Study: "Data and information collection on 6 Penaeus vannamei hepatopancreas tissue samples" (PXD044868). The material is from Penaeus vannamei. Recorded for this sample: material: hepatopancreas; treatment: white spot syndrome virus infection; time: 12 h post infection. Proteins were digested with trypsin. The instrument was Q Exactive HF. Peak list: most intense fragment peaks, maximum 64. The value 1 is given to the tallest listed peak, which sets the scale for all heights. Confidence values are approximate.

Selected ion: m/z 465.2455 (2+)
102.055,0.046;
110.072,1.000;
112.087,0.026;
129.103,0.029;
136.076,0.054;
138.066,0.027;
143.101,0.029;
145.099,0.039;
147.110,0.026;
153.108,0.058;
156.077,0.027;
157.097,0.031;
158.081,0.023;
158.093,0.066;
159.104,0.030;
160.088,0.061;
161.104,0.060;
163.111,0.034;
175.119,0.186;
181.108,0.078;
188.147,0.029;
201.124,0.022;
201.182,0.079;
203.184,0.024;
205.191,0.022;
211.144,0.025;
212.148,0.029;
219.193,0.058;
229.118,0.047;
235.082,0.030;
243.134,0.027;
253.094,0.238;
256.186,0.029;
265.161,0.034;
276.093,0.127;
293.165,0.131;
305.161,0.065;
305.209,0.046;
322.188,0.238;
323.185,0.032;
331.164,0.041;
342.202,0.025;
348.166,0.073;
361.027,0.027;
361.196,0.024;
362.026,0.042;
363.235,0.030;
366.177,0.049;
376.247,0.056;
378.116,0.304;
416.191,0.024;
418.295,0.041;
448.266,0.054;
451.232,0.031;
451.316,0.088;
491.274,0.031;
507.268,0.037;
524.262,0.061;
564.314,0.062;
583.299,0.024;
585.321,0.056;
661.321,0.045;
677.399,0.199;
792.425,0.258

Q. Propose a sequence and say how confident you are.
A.
  HDLIEFR: 0.99

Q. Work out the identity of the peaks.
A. immonium E = 102.055, immonium H = 110.072, immonium R-NH3 = 112.087, y1-NH3+ = 158.093, y1+ = 175.119, int. DL-CO = 201.124, int. DL = 229.118, b2-H2O+ = 235.082, int. IE = 243.134, b2+ = 253.094, y2-NH3+ = 305.161, y2+ = 322.188, int. DLI = 342.202, b3-H2O+ = 348.166, b3+ = 366.177, y3+ = 451.232, y4+ = 564.314, y5+ = 677.399, y6+ = 792.425

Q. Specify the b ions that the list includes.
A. b2 and b3.

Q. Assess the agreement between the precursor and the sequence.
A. The mass error is -0.2 ppm, as the calculated m/z is 465.2456.

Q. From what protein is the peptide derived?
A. Clathrin heavy chain (A0A1B1LJC9), residues 1509 to 1515; the same sequence is also encoded elsewhere (other genes: 1).

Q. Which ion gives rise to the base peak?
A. That peak, m/z 110.072, is immonium H: the immonium ion of histidine.